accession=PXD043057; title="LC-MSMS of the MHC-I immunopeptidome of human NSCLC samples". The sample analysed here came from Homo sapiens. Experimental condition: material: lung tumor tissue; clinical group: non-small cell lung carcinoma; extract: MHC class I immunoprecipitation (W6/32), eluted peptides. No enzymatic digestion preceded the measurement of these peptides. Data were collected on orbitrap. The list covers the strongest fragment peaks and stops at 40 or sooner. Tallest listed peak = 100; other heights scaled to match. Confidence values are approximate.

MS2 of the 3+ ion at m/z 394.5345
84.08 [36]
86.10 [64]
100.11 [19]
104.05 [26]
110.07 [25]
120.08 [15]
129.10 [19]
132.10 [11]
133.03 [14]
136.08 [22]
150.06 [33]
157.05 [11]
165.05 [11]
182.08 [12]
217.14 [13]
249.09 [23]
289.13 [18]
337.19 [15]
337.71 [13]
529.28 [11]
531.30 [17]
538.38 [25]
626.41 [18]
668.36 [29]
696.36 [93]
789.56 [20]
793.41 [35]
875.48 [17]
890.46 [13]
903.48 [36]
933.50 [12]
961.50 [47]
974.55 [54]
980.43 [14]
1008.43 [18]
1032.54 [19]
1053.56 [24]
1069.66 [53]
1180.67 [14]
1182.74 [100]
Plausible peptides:
* APRSFHPPAAM: very high
Modifications: none
Monoisotopic mass: 1180.5811 Da
Bond coverage: 5 of 10
Protein: Protein VCF1 (VCF1, Q969W3)
Organism: Homo sapiens
Precursor neutral mass: 1180.582 Da
Order not shown by the fragments: A1-H6
Interpreted peaks:
696.36,b6
961.50,b9
793.41,b7
150.06,y1
668.36,a6
104.05,imm(M)
110.07,imm(H)
1032.54,b10
337.19,int PPAA
120.08,imm(F)
890.46,b8
933.50,a9